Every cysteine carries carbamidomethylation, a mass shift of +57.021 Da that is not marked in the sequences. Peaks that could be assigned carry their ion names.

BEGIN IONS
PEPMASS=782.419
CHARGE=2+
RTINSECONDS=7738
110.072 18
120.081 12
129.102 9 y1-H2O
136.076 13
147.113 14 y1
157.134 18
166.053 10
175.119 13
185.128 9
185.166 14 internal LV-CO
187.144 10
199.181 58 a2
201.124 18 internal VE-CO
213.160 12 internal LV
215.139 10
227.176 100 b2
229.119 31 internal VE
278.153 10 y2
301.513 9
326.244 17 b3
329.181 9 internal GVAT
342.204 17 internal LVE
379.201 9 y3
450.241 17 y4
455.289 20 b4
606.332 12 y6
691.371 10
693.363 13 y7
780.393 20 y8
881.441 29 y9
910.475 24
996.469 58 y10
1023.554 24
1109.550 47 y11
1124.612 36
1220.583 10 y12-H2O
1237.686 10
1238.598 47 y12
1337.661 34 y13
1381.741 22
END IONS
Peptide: ILVELDTSSGVATMK [firm]
PTMs: none | Formula: C67H118N16O24S | Calculated monoisotopic mass: 1562.8226 Da | Matched intensity: 72% | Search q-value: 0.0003 | Protein's organism: Gallus gallus | Precursor neutral mass: 1562.823 Da | Order not shown by the fragments: G10-V11

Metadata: Recorded for this sample: organism: Gallus gallus; fraction: high-pH fraction 7. Peptides were generated by digestion with trypsin. Fragmentation: HCD; instrument: Q Exactive.